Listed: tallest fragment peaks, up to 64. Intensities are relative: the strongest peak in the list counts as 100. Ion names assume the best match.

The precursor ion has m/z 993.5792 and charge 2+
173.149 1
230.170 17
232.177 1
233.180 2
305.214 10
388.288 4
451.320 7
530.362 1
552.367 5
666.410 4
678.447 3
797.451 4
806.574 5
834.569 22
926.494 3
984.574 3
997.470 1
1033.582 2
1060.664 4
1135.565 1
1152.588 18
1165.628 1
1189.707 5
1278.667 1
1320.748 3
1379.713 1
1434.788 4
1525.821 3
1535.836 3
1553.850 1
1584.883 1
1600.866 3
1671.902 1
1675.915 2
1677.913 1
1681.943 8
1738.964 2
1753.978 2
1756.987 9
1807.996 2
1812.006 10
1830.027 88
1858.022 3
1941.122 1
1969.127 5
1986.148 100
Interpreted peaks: y1 (451.320) | y2 (552.367) | y3 (666.410) | y4 (797.451) | y5 (926.494) | y7 (1152.588) | y8 (1584.883) | b2 (834.569) | b4 (1060.664) | b5 (1189.707) | b6 (1320.748) | b7 (1434.788) | b8 (1535.836) | y7-17 (1135.565) | a2 (806.574) | precursor-18^2 (984.574) | precursor (1986.148) | cleaved tag (305.214)
Peptide call: (tmtpro)-PK(tmtpro)PEEMNTK(tmtpro) (99%)
PTMs: a TMTpro tag on the N-terminus, a TMTpro tag on K2 and a TMTpro tag on K9 | Molecular formula: C69[13C]21H151N15[15N]6O25S | Theoretical neutral mass: 1985.1437 Da | Mass error: +0.1 ppm | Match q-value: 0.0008 | Protein match: Calglandulin (MYL4, A0A9F2NPL7) | Residues: 97-105 | Precursor neutral mass: 1985.144 Da | Residues the ladder does not order: P3-E4

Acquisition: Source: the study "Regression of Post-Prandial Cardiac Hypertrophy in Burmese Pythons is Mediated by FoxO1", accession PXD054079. Origin (species): Python bivittatus. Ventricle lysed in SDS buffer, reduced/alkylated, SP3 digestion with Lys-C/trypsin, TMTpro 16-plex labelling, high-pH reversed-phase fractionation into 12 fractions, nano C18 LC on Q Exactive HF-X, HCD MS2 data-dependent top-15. Experimental condition: material: heart ventricle tissue; mixed: pooled feeding timepoints (TMT multiplex). Digestion: trypsin. These spectra were measured on Q Exactive HF-X. Peaks come from MaxQuant's processed lists, in which most multiply charged fragments are given as 1+.